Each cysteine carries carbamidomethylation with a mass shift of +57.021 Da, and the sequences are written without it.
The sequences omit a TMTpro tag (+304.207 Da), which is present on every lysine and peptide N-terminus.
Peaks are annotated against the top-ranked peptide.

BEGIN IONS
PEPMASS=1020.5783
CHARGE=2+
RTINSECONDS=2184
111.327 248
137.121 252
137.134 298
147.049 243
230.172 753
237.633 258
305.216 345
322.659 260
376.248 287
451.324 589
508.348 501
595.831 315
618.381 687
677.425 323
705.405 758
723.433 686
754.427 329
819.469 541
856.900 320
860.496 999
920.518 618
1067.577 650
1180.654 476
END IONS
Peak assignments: y1 451.324 | y2 508.348 | y4 723.433 | y5 860.496 | b1 376.248 | b4 705.405 | b5 819.469 | b6 920.518 | b7 1067.577 | b8 1180.654 | tag ion 305.216
First choice: ASLENTFIHNTGK
Estimated probability: 99%
Chemical formula: C78[13C]14H148N20[15N]4O27
Explained intensity: 60%
Source protein: Receptor-type tyrosine-protein phosphatase zeta (Ptprz1, B9EKR1)
Location: 88-100
Precursor neutral mass: 2039.142 Da
Stretches of unproven order: S2-E4, N10-T11

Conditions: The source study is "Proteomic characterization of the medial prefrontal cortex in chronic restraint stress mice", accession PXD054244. Taxonomy: Mus musculus. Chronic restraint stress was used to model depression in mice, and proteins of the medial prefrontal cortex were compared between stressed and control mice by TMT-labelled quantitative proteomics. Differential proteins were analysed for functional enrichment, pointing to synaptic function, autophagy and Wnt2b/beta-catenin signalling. The sample was digested using trypsin. MS instrument: Orbitrap Fusion Lumos.